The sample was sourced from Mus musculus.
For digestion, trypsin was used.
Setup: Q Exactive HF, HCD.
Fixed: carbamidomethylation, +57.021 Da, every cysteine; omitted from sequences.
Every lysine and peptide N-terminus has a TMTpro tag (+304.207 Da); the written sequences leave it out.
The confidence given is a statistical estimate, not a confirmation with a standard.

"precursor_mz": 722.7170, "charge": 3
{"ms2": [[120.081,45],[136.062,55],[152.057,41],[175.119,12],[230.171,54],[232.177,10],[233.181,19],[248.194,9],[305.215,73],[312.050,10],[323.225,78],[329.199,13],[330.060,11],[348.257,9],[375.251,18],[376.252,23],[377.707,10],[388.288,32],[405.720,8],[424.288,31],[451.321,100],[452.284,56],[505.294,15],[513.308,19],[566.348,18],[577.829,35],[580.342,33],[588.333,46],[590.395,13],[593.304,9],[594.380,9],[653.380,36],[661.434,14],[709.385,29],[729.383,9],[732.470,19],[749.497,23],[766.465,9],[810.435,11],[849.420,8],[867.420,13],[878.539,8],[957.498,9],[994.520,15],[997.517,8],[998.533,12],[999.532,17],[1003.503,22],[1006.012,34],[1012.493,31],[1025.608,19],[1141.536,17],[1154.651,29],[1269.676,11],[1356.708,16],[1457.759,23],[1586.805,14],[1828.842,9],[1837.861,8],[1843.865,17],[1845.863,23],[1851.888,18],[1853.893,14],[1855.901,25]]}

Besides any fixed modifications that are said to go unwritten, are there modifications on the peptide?
Nope.

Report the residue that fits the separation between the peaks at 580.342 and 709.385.
Between the peaks lies a gap of 129.043, matching glutamate (E), for which the residue mass is 129.043.

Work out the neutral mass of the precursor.
Neutral mass = 3 × (m/z − 1.00728) = 2165.129 Da.

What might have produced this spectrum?
FQETSDEFEAARK
ID confidence: very high
Other possibilities: -

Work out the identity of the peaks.
- imm. F, 120.081
- tag ion, 305.215
- y4²⁺, 375.251
- a1, 424.288
- y1, 451.321
- b1, 452.284
- y6²⁺, 513.308
- y7²⁺, 577.829
- b2, 580.342
- y2-NH3, 590.395
- y3-NH3, 661.434
- b3, 709.385
- y10²⁺, 729.383
- y4-NH3, 732.470
- y4, 749.497
- b4, 810.435
- y5, 878.539
- b6, 1012.493
- y6, 1025.608
- b7, 1141.536
- y7, 1154.651
- y8, 1269.676
- y9, 1356.708
- y10, 1457.759
- y11, 1586.805